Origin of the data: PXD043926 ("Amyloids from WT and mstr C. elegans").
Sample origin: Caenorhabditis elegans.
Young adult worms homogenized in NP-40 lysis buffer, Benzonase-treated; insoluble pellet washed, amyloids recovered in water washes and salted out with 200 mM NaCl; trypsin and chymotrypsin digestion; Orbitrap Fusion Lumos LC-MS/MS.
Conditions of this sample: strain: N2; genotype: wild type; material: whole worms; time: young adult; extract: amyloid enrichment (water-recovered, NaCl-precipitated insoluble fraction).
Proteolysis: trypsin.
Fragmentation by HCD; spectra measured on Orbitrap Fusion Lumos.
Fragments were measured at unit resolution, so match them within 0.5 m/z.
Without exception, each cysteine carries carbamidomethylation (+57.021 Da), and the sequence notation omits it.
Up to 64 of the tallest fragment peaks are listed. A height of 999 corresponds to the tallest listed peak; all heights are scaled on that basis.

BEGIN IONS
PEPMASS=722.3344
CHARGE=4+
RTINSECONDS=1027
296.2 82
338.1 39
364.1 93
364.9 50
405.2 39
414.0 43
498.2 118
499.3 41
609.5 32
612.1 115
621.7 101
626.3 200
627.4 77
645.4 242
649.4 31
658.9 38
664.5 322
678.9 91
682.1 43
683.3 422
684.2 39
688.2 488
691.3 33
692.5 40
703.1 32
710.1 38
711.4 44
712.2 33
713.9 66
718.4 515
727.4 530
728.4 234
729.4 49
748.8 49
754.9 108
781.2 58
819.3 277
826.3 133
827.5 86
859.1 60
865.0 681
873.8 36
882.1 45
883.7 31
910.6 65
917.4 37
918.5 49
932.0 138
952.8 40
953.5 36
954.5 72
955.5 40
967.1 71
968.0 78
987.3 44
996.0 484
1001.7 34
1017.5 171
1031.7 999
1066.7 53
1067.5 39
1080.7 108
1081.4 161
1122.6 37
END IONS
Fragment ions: 296.2 = b3 | 364.1 = y5++ | 498.2 = y3 | 621.7 = b15+++ | 626.3 = y4 | 627.4 = y4 13C | 645.4 = b10++ | 727.4 = y5 | 728.4 = y5 13C | 826.3 = y6 | 827.5 = y6 13C | 882.1 = b14++ | 954.5 = y8 | 955.5 = y8 13C | 967.1 = b16++ | 1080.7 = b19++
Best match: TGHHNMYREYRDTTVAGAVTQCYR - 0.99
Formula: C121H184N40O39S2; Mass error: -0.0 ppm; Intensity explained: 26%; Bonds covered: 9 of 23; Neutral mass: 2885.308 Da; Stretches of unproven order: T1-H3, H4-Y10, R11-T14, G17-A18, C22-R24